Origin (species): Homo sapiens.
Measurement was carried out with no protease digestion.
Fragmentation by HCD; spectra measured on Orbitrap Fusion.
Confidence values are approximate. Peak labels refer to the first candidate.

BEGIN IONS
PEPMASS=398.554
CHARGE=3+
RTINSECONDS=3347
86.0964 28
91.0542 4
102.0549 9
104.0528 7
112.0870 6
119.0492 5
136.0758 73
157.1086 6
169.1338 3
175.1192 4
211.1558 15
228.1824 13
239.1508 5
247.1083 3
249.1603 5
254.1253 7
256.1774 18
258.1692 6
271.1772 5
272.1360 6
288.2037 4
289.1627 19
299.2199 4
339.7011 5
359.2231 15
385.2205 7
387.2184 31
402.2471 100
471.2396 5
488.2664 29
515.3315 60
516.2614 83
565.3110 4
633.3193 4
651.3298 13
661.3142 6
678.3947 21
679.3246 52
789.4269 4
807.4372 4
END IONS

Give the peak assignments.
  288.2037 y2
  402.2471 y3
  515.3315 y4
  258.1692 y4++
  678.3947 y5
  339.7011 y5++
  807.4372 y6
  256.1774 b2
  387.2184 b3
  516.2614 b4
  679.3246 b5
  271.1772 y2-NH3
  385.2205 y3-NH3
  789.4269 y6-H2O
  239.1508 b2-NH3
  661.3142 b5-H2O
  228.1824 a2
  359.2231 a3
  488.2664 a4
  651.3298 a5
  86.0964 L/I immonium
  102.0549 E immonium
  104.0528 M immonium
  112.0870 R-NH3 immonium
  136.0758 Y immonium

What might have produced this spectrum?
#1 RVMEYINRL (confidence 99%)

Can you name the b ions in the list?
b2, b3, b4 and b5.

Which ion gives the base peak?
The ion y3 accounts for m/z 402.2471: the last 3 residues (NRL), charge 1+.

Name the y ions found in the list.
y2, y3, y4, y5 and y6.

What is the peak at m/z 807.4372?
m/z 807.4372 is assigned as y6, that is, the last 6 residues (EYINRL), charge 1+.